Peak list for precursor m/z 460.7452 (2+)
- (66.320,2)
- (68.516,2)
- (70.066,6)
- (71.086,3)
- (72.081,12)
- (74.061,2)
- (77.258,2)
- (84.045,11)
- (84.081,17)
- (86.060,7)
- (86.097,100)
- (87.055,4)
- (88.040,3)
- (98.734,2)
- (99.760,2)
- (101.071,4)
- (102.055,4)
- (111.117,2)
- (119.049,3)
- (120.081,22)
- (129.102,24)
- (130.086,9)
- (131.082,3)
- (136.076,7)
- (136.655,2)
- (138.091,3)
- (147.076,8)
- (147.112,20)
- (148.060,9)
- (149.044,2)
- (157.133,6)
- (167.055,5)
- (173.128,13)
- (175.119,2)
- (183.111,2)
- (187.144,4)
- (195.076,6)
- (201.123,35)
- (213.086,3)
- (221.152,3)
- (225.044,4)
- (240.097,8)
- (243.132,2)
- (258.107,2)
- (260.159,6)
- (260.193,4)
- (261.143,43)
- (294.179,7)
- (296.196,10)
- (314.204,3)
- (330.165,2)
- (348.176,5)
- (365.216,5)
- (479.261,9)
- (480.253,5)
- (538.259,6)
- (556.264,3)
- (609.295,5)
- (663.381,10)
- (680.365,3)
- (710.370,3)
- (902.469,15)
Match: QEALNAFK [confident, 99%]
PTMs: none | Precursor error: -0.5 ppm | Share of listed intensity explained: 51% | Bonds covered: 5 of 7 | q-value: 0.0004
Marked peaks:
- (66.320,2) <unknown>
- (68.516,2) <unknown>
- (70.066,6) <unknown>
- (71.086,3) <unknown>
- (72.081,12) <unknown>
- (74.061,2) <unknown>
- (77.258,2) <unknown>
- (84.045,11) <E-18 immonium>
- (84.081,17) <K-17 immonium>
- (86.060,7) <unknown>
- (86.097,100) <L/I immonium>
- (87.055,4) <N immonium>
- (88.040,3) <unknown>
- (98.734,2) <unknown>
- (99.760,2) <unknown>
- (101.071,4) <a_1>
- (102.055,4) <E immonium>
- (111.117,2) <unknown>
- (119.049,3) <unknown>
- (120.081,22) <F immonium>
- (129.102,24) <y_1-18>
- (130.086,9) <y_1-17>
- (131.082,3) <unknown>
- (136.076,7) <unknown>
- (136.655,2) <unknown>
- (138.091,3) <unknown>
- (147.076,8) <unknown>
- (147.112,20) <y_1>
- (148.060,9) <unknown>
- (149.044,2) <unknown>
- (157.133,6) <unknown>
- (167.055,5) <unknown>
- (173.128,13) <unknown>
- (175.119,2) <unknown>
- (183.111,2) <unknown>
- (187.144,4) <unknown>
- (195.076,6) <unknown>
- (201.123,35) <unknown>
- (213.086,3) <unknown>
- (221.152,3) <unknown>
- (225.044,4) <unknown>
- (240.097,8) <b_2-18>
- (243.132,2) <unknown>
- (258.107,2) <b_2>
- (260.159,6) <unknown>
- (260.193,4) <unknown>
- (261.143,43) <unknown>
- (294.179,7) <y_2>
- (296.196,10) <unknown>
- (314.204,3) <unknown>
- (330.165,2) <unknown>
- (348.176,5) <unknown>
- (365.216,5) <y_3>
- (479.261,9) <y_4>
- (480.253,5) <unknown>
- (538.259,6) <b_5-18>
- (556.264,3) <b_5>
- (609.295,5) <b_6-18>
- (663.381,10) <y_6>
- (680.365,3) <unknown>
- (710.370,3) <unknown>
- (902.469,15) <unknown>

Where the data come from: Species: Flavobacterium johnsoniae. Sample conditions: strain: CJ1827 (streptomycin-resistant derivative of ATCC 17061); material: cell lysate; medium: Casitone Yeast Extract (CYE); extract: anti-GFP co-immunoprecipitation after DSSO cross-linking. The protein sample was treated with trypsin for digestion. Spectrometer: Q Exactive Plus. Fragment peaks have been charge-reduced to 1+ wherever their charge could be determined.